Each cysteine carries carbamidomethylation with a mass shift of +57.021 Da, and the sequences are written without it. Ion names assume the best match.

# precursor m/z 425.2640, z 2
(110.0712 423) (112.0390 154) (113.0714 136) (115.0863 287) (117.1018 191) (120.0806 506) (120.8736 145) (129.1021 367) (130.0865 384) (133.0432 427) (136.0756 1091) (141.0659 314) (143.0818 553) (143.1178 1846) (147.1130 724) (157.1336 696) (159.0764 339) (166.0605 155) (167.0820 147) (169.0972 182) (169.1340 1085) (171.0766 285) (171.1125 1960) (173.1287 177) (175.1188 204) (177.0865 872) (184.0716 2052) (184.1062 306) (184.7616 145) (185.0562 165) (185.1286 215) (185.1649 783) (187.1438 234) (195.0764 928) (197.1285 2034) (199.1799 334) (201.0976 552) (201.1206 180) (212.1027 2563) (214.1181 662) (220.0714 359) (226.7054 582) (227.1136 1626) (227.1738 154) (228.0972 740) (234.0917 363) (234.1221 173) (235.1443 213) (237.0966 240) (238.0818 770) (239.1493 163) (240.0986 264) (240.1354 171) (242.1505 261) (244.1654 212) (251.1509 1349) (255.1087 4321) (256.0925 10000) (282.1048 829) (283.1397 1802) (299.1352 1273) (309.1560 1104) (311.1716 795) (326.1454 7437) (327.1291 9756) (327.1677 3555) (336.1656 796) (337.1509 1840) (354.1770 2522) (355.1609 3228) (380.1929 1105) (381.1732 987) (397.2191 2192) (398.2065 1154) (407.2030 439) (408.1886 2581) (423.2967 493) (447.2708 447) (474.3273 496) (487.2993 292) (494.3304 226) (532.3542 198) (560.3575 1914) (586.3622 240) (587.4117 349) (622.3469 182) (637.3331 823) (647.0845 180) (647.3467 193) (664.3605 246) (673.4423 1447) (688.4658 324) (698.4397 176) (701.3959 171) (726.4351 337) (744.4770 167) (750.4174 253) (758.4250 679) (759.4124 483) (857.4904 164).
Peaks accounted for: 177.09 = y2 | 251.15 = b2 | 447.27 = b4 | 560.36 = b5 | 673.44 = b6 | 744.48 = b7 | 159.08 = y2-H2O | 110.07 = imm(H)
First choice: LHPVILAS
Assignment confidence: 65%
Alternative assignments: none of these [35%]

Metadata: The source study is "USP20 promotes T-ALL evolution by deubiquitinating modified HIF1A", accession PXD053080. The sample derives from Homo sapiens. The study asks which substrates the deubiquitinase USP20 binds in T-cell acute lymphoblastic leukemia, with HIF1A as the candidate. Sample conditions: material: cell lysate immunoprecipitate; genotype: USP20-Flag overexpression; treatment: control IgG pull-down. Protease: trypsin. Instrument | Orbitrap Exploris 480. Charge deconvolution was applied to those fragments whose charge was readable.